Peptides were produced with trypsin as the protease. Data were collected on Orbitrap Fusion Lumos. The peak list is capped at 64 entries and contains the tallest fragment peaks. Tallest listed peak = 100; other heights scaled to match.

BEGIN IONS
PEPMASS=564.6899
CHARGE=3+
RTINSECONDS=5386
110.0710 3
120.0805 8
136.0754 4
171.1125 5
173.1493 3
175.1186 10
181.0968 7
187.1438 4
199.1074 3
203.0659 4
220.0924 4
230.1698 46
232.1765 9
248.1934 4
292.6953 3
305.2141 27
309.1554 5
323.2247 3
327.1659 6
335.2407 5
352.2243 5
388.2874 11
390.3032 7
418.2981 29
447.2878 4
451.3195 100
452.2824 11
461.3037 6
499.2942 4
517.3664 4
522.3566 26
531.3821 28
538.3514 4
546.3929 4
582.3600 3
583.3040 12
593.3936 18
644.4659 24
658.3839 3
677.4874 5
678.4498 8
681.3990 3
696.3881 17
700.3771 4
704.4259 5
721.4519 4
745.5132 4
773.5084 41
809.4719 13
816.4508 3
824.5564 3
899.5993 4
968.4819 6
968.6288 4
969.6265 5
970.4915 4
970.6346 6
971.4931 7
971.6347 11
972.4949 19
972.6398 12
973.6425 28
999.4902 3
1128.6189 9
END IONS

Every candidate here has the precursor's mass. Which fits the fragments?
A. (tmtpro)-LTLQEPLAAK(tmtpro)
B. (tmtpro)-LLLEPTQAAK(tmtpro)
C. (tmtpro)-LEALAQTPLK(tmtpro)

B, (tmtpro)-LLLEPTQAAK(tmtpro). For the b and y ions, the match counts are 4 for A, 8 for B and 2 for C.

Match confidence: 0.99
Annotated peaks:
internal PT-CO	171.11
internal PT-H2O	181.10
internal PT	199.11
cleaved tag	305.21
internal PTQ-H2O	309.16
internal PTQ	327.17
a(1)	390.30
b(1)	418.30
y(1)	451.32
y(2)	522.36
b(2)	531.38
y(3)	593.39
b(3)	644.47
y(4)-NH3	704.43
y(4)	721.45
a(4)	745.51
b(4)	773.51